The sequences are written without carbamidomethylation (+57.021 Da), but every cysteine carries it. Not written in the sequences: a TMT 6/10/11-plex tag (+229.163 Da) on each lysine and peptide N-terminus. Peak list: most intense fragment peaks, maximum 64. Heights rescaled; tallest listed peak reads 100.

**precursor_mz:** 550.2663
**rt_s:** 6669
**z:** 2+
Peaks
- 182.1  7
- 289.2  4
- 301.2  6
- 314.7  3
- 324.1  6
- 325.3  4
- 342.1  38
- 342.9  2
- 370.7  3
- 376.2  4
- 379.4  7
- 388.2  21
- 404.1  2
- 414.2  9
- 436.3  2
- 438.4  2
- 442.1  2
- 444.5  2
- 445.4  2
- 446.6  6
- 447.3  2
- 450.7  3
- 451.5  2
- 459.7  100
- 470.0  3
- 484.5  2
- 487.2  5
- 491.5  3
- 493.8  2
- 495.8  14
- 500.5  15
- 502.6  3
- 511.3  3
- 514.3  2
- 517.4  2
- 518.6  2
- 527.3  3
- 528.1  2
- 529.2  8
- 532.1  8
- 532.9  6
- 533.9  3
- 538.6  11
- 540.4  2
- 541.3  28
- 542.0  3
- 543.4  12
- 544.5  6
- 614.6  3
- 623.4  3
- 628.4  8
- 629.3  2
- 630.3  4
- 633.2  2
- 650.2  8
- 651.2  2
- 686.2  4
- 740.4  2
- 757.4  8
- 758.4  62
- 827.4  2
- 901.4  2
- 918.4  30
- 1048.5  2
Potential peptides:
#1 AIESQCY (prob. 99%)
Modified residues: only the fixed ones; Theoretical neutral mass: 1098.5219 Da; Matched intensity: 41%; Bonds covered: 6 of 6; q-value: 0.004; Cleavage: one end was not made by the enzyme; Order not fixed by the main ion series: none
Fragment matches: {"y1 +Y": 182.1, "y2 +C": 342.1, "y3 +Q": 470.0, "y5 +ES": 686.2, "b1 +A": 301.2, "b2 +I": 414.2, "b3 +E": 543.4, "b4 +S": 630.3, "b5 +Q": 758.4, "b6 +C": 918.4, "y2-H2O": 324.1, "b5-H2O": 740.4, "b6-NH3": 901.4, "prec-H2O^2+": 541.3, "b3 isotope": 544.5}

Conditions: The specimen is from Rattus norvegicus. The sample was digested using trypsin. Instrument = Orbitrap Fusion Lumos; fragmentation = CID. MS2 resolution: low (0.5 m/z tolerance).